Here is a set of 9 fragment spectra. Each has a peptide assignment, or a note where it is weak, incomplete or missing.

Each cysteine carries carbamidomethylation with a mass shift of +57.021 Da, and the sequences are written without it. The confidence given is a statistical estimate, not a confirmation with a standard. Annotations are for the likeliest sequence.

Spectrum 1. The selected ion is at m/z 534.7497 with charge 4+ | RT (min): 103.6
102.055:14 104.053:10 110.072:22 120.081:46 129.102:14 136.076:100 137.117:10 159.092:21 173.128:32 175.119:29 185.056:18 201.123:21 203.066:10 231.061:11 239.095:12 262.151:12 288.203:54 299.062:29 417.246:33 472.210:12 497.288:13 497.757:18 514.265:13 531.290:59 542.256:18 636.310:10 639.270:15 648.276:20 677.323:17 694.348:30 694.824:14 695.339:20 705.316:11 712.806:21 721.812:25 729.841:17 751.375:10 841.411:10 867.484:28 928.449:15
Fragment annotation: 175.119 is y1 +R; 288.203 is y2 +L; 417.246 is y3 +E; 531.290 is y4 +N; 694.348 is y5 +Y; 841.411 is y6 +F; 928.449 is y7 +S; 694.824 is y10 2+ +WHH; 751.375 is y11 2+ +I; 231.061 is b2 +DD; 648.276 is b10 2+; 721.812 is b11 2+ +F; 514.265 is y4-NH3; 677.323 is y5-NH3; 639.270 is b10-H2O 2+; 712.806 is b11-H2O 2+; 203.066 is a2; 102.055 is imm(E); 104.053 is imm(M); 110.072 is imm(H); 120.081 is imm(F); 136.076 is imm(Y); 159.092 is imm(W)
Possible sequences:
1. DDM(+15.99)EKIWHHSFYNELR (prob. 99%)
Monoisotopic mass: 2134.9531 Da
Error: +7.8 ppm
Explained intensity: 67%
Backbone bonds with an ion: 10 of 15

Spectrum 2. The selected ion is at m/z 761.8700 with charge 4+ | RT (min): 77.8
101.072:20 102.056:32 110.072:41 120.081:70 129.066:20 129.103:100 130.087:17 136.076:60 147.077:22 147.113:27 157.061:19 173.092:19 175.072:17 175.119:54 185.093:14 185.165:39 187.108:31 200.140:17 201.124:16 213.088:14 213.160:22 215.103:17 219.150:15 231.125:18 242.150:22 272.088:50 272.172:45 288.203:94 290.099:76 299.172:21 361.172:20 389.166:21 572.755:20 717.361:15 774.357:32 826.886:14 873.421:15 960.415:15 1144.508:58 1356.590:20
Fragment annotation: 175.119 is y1 +R; 288.203 is y2 +L; 774.357 is y6; 960.415 is y8 +GE; 1144.508 is y10 +PS; 572.755 is y10 2+; 1356.590 is y12 +PD; 826.886 is y15 2+ +PAK; 175.072 is b2 +SS; 290.099 is b3 +D; 389.166 is b4 +V; 157.061 is b2-H2O; 272.088 is b3-H2O; 147.077 is a2; 361.172 is a4; 185.093 is int(PS); 185.165 is int(VL-CO); 187.108 is int(DV-CO); 200.140 is int(AK); 213.088 is int(PD); 213.160 is int(VL); 215.103 is int(DV); 102.056 is imm(E); 110.072 is imm(H); 120.081 is imm(F); 136.076 is imm(Y)
Possible sequences:
1. SSDVLVFDYTKHPAKPDPSGECNPDLR (prob. 90%)
Monoisotopic mass: 3043.4345 Da
Error: +5.4 ppm
Explained intensity: 71%
Backbone bonds with an ion: 10 of 26

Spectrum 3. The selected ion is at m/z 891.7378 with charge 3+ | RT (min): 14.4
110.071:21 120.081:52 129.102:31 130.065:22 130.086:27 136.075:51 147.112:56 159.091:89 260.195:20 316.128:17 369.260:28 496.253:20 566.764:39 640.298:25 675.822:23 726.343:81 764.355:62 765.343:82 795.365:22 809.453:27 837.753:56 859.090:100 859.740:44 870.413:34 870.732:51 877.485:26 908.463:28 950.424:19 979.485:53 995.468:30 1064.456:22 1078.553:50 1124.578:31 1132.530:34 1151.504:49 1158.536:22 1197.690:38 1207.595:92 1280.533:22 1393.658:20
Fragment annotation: 147.112 is y1 +K; 764.355 is y6; 950.424 is y8 +GQ(+0.98); 1064.456 is y9 +N; 1280.533 is y11 +ES; 496.253 is b4; 795.365 is b7 +PSD; 979.485 is b9 +IA; 1078.553 is b10 +V; 1207.595 is b11 +E; 129.102 is y1-H2O; 130.086 is y1-NH3; 316.128 is int(EW); 120.081 is imm(F); 136.075 is imm(Y); 159.091 is imm(W)
Possible sequences:
1. KGFYPSDIAVEWESNGQ(+0.98)PENNYK (prob. 35%)
2. KGFYPSDIAVEWESNGQPEN(+0.98)NYK (prob. 25%)
3. KGFYPSDIAVEWESNGQPENN(+0.98)YK (prob. 25%)
4. KGFYPSDIAVEWESN(+0.98)GQPENNYK (prob. 15%)

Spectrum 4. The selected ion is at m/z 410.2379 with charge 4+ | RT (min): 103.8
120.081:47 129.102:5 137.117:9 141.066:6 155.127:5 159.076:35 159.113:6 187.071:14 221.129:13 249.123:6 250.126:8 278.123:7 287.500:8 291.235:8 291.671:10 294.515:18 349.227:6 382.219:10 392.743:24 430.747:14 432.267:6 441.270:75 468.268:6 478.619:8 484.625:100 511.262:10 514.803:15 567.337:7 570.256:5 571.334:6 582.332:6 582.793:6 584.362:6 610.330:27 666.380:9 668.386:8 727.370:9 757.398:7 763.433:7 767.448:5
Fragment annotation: 584.362 is y5; 349.227 is y6 2+ +I; 392.743 is y7 2+ +S; 441.270 is y8 2+ +P; 294.515 is y8 3+; 514.803 is y9 2+ +F; 484.625 is y13 3+; 187.071 is b2 +DA; 511.262 is b5 +PRA; 610.330 is b6 +V; 757.398 is b7 +F; 468.268 is y4-NH3; 567.337 is y5-NH3; 767.448 is y7-NH3; 432.267 is y8-H2O 2+; 159.076 is a2; 582.332 is a6; 571.334 is int(PRAVF); 668.386 is int(PRAVFP); 120.081 is imm(F)
Possible sequences:
1. DAPRAVFPSIVGRPR (prob. 99%)
Monoisotopic mass: 1636.9162 Da
Error: +3.9 ppm
Explained intensity: 73%
Backbone bonds with an ion: 7 of 14

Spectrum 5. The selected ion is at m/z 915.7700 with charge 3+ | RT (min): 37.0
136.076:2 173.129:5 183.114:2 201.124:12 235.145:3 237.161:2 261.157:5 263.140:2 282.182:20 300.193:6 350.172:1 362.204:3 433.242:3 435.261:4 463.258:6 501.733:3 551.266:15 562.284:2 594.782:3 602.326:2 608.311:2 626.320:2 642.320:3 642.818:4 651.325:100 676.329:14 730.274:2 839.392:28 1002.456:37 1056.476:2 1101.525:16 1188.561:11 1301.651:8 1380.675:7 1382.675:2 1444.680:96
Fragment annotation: 261.157 is y3 +GGK; 362.204 is y4 +T; 433.242 is y5 +A; 562.284 is y6 +E; 676.329 is y7 +N; 839.392 is y8 +Y; 1002.456 is y9 +Y; 501.733 is y9 2+; 1101.525 is y10 +V; 551.266 is y10 2+; 1188.561 is y11 +S; 594.782 is y11 2+; 1301.651 is y12 +I; 651.325 is y12 2+; 642.320 is y12-H2O 2+; 173.129 is int(IS-CO); 183.114 is int(IS-H2O); 201.124 is int(IS); 235.145 is int(VY-CO); 263.140 is int(VY); 282.182 is int(ISV-H2O); 300.193 is int(ISV); 350.172 is int(SVY); 463.258 is int(ISVY); 136.076 is imm(Y); 642.818 is y12-H2O 2+ iso1
Possible sequences:
1. (+43.01)-TYHGDSDLQLDRISVYYNEATGGK (prob. 90%)
Monoisotopic mass: 2744.2678 Da
Error: +7.4 ppm
Explained intensity: 72%
Backbone bonds with an ion: 10 of 23

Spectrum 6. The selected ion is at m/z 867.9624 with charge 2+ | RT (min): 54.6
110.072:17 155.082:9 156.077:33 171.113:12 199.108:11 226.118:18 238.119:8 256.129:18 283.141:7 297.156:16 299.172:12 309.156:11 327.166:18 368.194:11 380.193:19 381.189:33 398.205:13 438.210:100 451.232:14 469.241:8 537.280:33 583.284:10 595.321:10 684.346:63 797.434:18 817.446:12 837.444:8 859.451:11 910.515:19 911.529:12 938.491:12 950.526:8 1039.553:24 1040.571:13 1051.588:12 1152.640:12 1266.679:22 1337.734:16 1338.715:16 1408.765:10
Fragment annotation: 156.077 is y1 +H; 381.189 is y3 +PQ; 438.210 is y4 +G; 537.280 is y5 +V; 684.346 is y6 +F; 797.434 is y7 +I; 910.515 is y8 +L; 1039.553 is y9 +E; 1152.640 is y10 +L; 1266.679 is y11 +N; 1337.734 is y12 +A; 1408.765 is y13 +A; 817.446 is y16 2+ +PGA; 199.108 is b2 +TP; 256.129 is b3 +G; 327.166 is b4 +A; 398.205 is b5 +A; 469.241 is b6 +A; 583.284 is b7 +N; 938.491 is b10 +LEL; 1051.588 is b11 +I; 238.119 is b3-H2O; 309.156 is b4-H2O; 380.193 is b5-H2O; 451.232 is b6-H2O; 171.113 is a2; 299.172 is a4; 859.451 is p-NH3 2+; 155.082 is int(PG); 226.118 is int(PQ); 283.141 is int(GPQ); 297.156 is int(PGAA); 368.194 is int(PGAAA); 110.072 is imm(H)
Possible sequences:
1. TPGAAANLELIFVGPQH (prob. 99%)
Monoisotopic mass: 1733.9101 Da
Error: +0.1 ppm
Explained intensity: 91%
Backbone bonds with an ion: 15 of 16

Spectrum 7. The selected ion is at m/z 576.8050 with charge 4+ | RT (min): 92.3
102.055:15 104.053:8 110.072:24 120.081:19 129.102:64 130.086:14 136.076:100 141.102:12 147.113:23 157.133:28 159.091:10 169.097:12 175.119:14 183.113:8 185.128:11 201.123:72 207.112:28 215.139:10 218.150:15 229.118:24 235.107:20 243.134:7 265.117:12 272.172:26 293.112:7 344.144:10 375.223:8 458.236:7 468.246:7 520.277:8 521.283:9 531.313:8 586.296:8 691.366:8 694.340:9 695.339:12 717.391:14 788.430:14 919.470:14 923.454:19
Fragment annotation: 147.113 is y1 +K; 218.150 is y2 +A; 691.366 is y12 2+; 229.118 is b2 +ID; 129.102 is y1-H2O; 130.086 is y1-NH3; 201.123 is a2; 468.246 is int(PALAD); 102.055 is imm(E); 110.072 is imm(H); 136.076 is imm(Y)
Possible sequences:
1. IDNPALADIYTEHAHQVVVAK (prob. 60%)
2. anything else (prob. 40%)

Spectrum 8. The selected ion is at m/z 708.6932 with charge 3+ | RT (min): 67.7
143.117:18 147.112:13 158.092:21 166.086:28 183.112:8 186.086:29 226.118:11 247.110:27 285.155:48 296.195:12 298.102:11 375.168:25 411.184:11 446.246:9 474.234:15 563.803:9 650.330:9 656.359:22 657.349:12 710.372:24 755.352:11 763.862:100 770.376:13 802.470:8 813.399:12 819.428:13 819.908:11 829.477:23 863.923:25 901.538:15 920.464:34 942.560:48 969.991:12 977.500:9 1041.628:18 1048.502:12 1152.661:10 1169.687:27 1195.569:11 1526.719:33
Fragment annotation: 147.112 is y1 +K; 819.428 is y7; 1048.502 is y9 +ND; 1195.569 is y10 +F; 1526.719 is y13 +PAY; 763.862 is y13 2+; 813.399 is y14 2+ +V; 863.923 is y15 2+ +T; 920.464 is y16 2+ +I; 969.991 is y17 2+ +V; 186.086 is b2 +NA; 285.155 is b3 +V; 755.352 is y13-NH3 2+; 158.092 is a2
Possible sequences:
1. NAVITVPAYFNDSQ(+0.98)RQATK (prob. 50%)
2. NAVITVPAYFNDSQRQ(+0.98)ATK (prob. 45%)

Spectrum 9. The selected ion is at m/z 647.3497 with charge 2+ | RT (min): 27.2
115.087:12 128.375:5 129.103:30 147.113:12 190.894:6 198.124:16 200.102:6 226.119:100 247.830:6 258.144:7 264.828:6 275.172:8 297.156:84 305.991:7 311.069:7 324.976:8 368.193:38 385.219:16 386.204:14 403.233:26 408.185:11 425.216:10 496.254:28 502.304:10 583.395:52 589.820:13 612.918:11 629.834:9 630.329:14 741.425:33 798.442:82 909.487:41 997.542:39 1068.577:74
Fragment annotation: 147.113 is y1 +K; 275.172 is y2 +Q; 403.233 is y3 +Q; 502.304 is y4 +V; 741.425 is y7 +PAA; 798.442 is y8 +G; 997.542 is y10 +AQ; 1068.577 is y11 +A; 226.119 is b2 +PQ; 297.156 is b3 +A; 368.193 is b4 +A; 496.254 is b5 +Q; 129.103 is y1-H2O; 258.144 is y2-NH3; 385.219 is y3-H2O; 386.204 is y3-NH3; 909.487 is y9-NH3; 198.124 is a2; 200.102 is int(QA)
Possible sequences:
1. PQAAQGPAAVQQK (prob. 99%)
Monoisotopic mass: 1292.6837 Da
Error: +0.9 ppm
Explained intensity: 79%
Backbone bonds with an ion: 9 of 12

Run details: The sample analysed here came from Homo sapiens. The method of fragmentation was HCD.